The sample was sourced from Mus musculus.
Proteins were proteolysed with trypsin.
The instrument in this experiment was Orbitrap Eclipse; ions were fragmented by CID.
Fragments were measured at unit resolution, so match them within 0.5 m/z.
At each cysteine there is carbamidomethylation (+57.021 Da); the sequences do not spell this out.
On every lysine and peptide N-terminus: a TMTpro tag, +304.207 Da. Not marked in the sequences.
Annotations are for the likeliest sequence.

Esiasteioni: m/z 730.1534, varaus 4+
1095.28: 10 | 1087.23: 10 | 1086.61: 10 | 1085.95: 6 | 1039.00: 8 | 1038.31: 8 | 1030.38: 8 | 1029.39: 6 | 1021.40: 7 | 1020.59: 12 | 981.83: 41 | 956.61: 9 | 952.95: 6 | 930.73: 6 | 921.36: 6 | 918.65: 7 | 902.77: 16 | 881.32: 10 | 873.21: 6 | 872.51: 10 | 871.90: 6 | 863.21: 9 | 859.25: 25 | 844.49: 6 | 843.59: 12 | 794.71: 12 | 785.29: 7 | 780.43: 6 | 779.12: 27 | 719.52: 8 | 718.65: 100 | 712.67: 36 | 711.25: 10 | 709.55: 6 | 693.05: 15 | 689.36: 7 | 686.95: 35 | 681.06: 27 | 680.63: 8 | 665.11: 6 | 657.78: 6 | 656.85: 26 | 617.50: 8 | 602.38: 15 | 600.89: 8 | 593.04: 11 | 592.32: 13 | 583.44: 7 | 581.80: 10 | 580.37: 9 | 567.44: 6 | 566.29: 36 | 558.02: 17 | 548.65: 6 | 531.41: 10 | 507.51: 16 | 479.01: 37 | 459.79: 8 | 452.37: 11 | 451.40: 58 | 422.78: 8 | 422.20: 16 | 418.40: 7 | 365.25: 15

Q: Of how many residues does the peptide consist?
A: Peptide length = 21 residues.

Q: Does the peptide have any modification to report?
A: No, there is none to report.

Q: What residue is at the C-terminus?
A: K, lysine.

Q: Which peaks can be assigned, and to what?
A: 451.40 is y1, 566.29 is y2, 365.25 is y3^2+, 794.71 is y11^2+, 859.25 is y12^2+, 902.77 is y13^2+, 952.95 is y14^2+, 981.83 is y15^2+, 1038.31 is y16^2+, 418.40 is b1, 531.41 is b2, 602.38 is b3, 843.59 is b5, 956.61 is b6, 479.01 is b6^2+, 881.32 is b14^2+, 930.73 is b15^2+, 1095.28 is b18^2+, 656.85 is b10-H2O^2+, 779.12 is b12-H2O^2+, 452.37 is y1 13C, 567.44 is y2 13C, 844.49 is b5 13C

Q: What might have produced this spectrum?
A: LLAQLLGTSEEDSVVDTIYDK, 0.99

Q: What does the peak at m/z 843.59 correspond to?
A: The m/z 843.59 peak is b5, meaning the first 5 residues (LLAQL), charge 1+.

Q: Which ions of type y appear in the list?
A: y1, y2, y3, y11, y12, y13, y14, y15 and y16.

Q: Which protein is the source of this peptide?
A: MYG1 exonuclease (Myg1, Q9JK81), residues 142 to 162.